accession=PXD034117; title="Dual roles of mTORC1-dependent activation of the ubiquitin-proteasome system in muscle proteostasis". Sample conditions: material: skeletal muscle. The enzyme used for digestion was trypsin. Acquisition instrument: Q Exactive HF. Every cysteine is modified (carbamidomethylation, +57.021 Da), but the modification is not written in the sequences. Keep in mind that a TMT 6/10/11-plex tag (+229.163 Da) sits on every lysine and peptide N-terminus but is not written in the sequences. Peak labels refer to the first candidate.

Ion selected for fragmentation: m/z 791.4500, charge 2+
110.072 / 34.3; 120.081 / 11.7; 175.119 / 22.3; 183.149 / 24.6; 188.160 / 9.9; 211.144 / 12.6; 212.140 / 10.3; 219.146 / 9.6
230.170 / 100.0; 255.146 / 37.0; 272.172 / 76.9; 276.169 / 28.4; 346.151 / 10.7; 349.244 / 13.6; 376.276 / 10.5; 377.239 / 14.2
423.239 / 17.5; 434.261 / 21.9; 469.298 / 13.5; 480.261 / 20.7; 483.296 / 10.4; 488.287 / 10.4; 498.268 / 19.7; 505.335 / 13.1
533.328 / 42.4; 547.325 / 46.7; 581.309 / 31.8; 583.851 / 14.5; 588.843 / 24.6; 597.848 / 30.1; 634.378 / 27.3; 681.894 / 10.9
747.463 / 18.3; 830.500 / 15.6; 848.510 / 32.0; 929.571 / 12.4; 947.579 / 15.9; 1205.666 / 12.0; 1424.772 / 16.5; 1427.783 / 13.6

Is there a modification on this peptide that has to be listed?
Negative.

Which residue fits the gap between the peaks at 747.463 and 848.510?
The step is 101.047; threonine (T) has residue mass 101.048 and matches it.

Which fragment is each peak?
y1 +R 175.119, y2 +P 272.172, y4 +PE 498.268, y11 1205.666, b1 +F 377.239, b2 +G 434.261, b3 +V 533.328, b4 +T 634.378, b5 +I 747.463, b6 +T 848.510, b7 +V 947.579, y2-NH3 255.146, y4-H2O 480.261, b6-H2O 830.500, b7-H2O 929.571, a1 349.244, a3 505.335, imm H 110.072, imm F 120.081, intact tag 230.170

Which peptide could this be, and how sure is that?
FGVTITVHPEPR (prob. 90%)